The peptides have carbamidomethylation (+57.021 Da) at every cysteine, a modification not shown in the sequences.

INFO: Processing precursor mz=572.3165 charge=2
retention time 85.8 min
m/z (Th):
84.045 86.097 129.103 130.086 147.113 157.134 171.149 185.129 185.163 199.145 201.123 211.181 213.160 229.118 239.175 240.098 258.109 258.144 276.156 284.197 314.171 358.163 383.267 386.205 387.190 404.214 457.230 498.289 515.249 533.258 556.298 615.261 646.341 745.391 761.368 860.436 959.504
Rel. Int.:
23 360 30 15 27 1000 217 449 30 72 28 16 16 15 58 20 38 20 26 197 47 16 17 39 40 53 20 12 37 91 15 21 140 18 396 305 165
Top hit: AIVVDIEQEK (prob. 99%)
Precursor error: +0.1 ppm; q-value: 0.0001; Protein match: Probable chromosome-partitioning protein ParB (parB, O25758); Taxon: Helicobacter pylori; Precursor neutral mass: 1142.618 Da; Residues the ladder does not order: A1-I2
Peak annotations: 147.113 (y1+) | 276.156 (y2+) | 404.214 (y3+) | 533.258 (y4+) | 646.341 (y5+) | 761.368 (y6+) | 860.436 (y7+) | 959.504 (y8+) | 185.129 (b2+) | 284.197 (b3+) | 383.267 (b4+) | 498.289 (b5+) | 129.103 (y1-H2O+) | 130.086 (y1-NH3+) | 258.144 (y2-H2O+) | 386.205 (y3-H2O+) | 387.190 (y3-NH3+) | 515.249 (y4-H2O+) | 157.134 (a2+) | 171.149 (internal VV-CO) | 185.163 (internal IV-CO) | 199.145 (internal VV) | 201.123 (internal DI-CO) | 213.160 (internal IV) | 229.118 (internal DI) | 240.098 (internal EQ-H2O) | 258.109 (internal EQ) | 314.171 (internal VVD) | 358.163 (internal DIE) | 457.230 (internal VDIE) | 84.045 (imm(E-H2O)) | 86.097 (imm(L/I))

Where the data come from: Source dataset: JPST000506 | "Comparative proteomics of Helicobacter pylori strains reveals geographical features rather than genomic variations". Sample conditions: organism: Helicobacter pylori. The protein sample was treated with trypsin for digestion.